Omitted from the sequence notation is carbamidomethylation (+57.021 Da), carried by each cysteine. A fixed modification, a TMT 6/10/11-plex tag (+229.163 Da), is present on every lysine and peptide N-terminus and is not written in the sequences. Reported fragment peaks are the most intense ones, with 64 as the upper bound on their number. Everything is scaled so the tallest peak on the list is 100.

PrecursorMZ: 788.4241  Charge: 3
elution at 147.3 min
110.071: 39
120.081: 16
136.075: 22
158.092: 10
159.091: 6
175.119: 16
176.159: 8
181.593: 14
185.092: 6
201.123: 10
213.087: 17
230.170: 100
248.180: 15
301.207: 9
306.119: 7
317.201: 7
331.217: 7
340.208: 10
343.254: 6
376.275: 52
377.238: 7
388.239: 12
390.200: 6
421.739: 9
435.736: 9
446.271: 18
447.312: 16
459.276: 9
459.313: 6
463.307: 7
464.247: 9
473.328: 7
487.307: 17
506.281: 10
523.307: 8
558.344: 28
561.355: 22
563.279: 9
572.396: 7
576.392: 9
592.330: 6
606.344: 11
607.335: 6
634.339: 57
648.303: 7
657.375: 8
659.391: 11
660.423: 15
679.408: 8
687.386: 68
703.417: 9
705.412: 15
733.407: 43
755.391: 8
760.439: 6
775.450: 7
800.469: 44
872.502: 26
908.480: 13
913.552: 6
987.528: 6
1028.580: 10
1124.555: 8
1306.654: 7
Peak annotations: {"136.075": "imm. Y", "230.170": "whole tag", "317.201": "b1", "376.275": "y1", "388.239": "b2", "447.312": "y2", "459.313": "a3", "487.307": "b3", "558.344": "b4", "561.355": "y3", "659.391": "a5", "660.423": "y4", "687.386": "b5", "775.450": "y5", "800.469": "b6", "872.502": "y6", "913.552": "b7", "987.528": "y7", "1028.580": "b8"}
What it could be:
1) SAVAELIDNAYDPDVNAK (prob. 0.99)
Theoretical neutral mass: 2362.2422 Da
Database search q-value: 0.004
Specificity: one end was not made by the enzyme
Residues the ladder does not order: N9-Y11

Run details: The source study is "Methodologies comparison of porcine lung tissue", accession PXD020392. Sample: Sus scrofa domesticus. Proteins were subjected to digestion with trypsin. Instrument: Orbitrap Fusion Lumos (fragmentation by HCD).